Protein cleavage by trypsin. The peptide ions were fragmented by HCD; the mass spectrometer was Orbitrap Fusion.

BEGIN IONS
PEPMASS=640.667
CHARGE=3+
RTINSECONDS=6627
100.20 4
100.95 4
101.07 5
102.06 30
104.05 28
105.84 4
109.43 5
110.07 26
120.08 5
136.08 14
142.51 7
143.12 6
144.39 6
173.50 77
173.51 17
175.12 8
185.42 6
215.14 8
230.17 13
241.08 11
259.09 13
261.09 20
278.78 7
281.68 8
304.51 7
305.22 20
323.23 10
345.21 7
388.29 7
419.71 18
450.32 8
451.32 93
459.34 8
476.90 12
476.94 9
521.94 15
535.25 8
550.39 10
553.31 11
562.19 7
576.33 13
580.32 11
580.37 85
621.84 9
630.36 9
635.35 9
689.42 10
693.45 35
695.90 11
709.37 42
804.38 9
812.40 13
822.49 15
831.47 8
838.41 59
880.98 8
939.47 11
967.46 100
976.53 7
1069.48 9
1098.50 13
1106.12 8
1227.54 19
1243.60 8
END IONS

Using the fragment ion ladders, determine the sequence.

Precursor at m/z 640.667 and 3+, hence neutral mass 1918.979 Da.

Stepping through the y ions from the C-terminus, beginning from water plus a proton (19.018):
y1 451.32: +432.30 = K(+304.21)
y2 580.37: +129.05 = E
y3 693.45: +113.08 = L/I
y4 822.49: +129.04 = E
What is left from the last y ion to MH+: 1097.50 = a stretch that the mass alone does not identify

b-ion ladder, read starting at the N-terminus, from a single proton (1.007):
b ion 580.32: +579.31 = possibly M(+15.99) + Q, after taking off the terminal +304.21 (order not shown)
b ion 709.37: +129.05 = E
b ion 838.41: +129.04 = E
b ion 967.46: +129.05 = E
b ion 1098.50: +131.04 = M
b ion 1227.54: +129.04 = E
Step from the final b ion to the whole peptide (MH+ - H2O): 674.44 = a stretch that the mass alone does not identify

The steps fix {579.31}EEEMELEK[+304.2071], where a mass stands for residues that they leave open. Any L could be I.

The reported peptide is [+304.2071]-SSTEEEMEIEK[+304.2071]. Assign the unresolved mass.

579.31 Da is [+304.2071]-SST, whose residues add up to 579.319.
The peptide's calculated mass is 1918.969 Da.

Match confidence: 99%
Labelled peaks: imm(E) = 102.06 | imm(M) = 104.05 | internal EE-18 = 241.08 | internal EE = 259.09 | internal EM = 261.09 | y2-18(2+) = 281.68 | whole tag = 305.22 | y1 = 451.32 | b3 = 580.32 | y2 = 580.37 | y3 = 693.45 | b4 = 709.37 | y4 = 822.49 | b5 = 838.41 | b6 = 967.46 | b7 = 1098.50 | b8 = 1227.54
Likely co-fragmented peptide: [+304.2071]-DGVIEASINHEK[+304.2071] (3+, m/z 640.69): b3 = 576.33 | b4 = 689.42 | y4 = 831.47 | b7 = 976.53